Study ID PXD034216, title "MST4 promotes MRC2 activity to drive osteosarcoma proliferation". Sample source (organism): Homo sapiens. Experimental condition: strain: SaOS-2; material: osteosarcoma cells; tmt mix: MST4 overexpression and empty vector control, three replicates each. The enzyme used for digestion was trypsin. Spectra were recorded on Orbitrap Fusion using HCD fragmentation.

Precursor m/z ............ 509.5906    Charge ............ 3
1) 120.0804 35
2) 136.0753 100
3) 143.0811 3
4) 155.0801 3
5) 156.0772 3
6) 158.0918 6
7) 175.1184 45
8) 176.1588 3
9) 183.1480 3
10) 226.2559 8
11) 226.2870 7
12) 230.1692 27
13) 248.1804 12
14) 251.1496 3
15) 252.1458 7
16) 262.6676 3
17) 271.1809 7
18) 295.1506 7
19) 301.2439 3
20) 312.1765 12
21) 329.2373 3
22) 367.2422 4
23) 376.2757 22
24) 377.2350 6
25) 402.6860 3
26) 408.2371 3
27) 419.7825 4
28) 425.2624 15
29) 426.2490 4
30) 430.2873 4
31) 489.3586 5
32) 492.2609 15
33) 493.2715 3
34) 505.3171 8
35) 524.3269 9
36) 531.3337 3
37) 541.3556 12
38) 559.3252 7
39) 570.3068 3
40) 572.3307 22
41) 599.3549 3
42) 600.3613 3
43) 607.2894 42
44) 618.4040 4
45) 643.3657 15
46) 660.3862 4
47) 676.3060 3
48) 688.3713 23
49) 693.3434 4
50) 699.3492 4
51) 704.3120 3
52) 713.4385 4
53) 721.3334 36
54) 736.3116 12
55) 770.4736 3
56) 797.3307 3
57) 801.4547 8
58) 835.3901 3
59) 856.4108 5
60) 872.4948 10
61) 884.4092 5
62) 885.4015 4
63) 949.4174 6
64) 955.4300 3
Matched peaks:
175.1184  y1
312.1765  y2
425.2624  y3
572.3307  y4
643.3657  y5
377.2350  b1
492.2609  b2
607.2894  b3
721.3334  b4
884.4092  b5
955.4300  b6
158.0918  y1-NH3
295.1506  y2-NH3
408.2371  y3-NH3
704.3120  b4-NH3
693.3434  a4
251.1496  LH internal
120.0804  imm. F
136.0753  imm. Y
230.1692  intact tag
Proposed sequence: (+229.16)-FDDNYAFLHR
P(correct): 99%
Elemental formula: C68[13C]4H100N17[15N]O19; Bond coverage: 9 of 9; Order taken from the database: none